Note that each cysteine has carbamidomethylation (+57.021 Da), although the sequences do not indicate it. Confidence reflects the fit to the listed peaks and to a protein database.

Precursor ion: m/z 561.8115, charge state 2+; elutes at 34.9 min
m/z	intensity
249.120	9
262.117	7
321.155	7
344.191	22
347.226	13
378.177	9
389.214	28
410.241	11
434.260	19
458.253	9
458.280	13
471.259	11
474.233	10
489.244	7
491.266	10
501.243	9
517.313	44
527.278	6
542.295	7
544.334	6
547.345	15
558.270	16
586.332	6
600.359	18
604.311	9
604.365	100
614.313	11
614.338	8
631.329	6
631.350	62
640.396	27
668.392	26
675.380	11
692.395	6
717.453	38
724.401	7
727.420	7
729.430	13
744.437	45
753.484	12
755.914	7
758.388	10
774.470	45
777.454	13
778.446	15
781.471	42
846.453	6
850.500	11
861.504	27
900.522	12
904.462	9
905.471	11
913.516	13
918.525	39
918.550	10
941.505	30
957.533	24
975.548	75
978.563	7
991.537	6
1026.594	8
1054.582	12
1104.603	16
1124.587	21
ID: FGGSGLGLSISK - 0.99
Modifications: none; Chemical formula: C50H83N13O16; Precursor mass error: +0.3 ppm; Protein: Sensory/regulatory protein RpfC (CCNA_02752, A0A0H3CD08); Organism: Caulobacter vibrioides; Neutral mass: 1121.608 Da
Peak assignments: [(262.12, "b3"), (347.23, "y3"), (434.26, "y4"), (501.24, "b6-H2O"), (547.35, "y5"), (558.27, "b7-H2O"), (604.37, "y6"), (717.45, "y7"), (758.39, "b9-H2O"), (774.47, "y8"), (861.50, "y9"), (900.52, "y10-H2O"), (918.53, "y10"), (957.53, "y11-H2O"), (975.55, "y11")]
Another precursor seems to contribute: MGLRPILCINKVDR, charge 3, m/z 562.32; its peaks: y3 389.21, b4 458.25, y4 517.31, y5 631.35, b6 668.39, y6 744.44, b7 781.47, y7 904.46, b8 941.51

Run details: Taxonomy: Caulobacter vibrioides NA1000. Experimental condition: strain: NA1000; material: whole cells. Peptides were produced with trypsin as the protease. Mass spectrometer used: timsTOF Pro.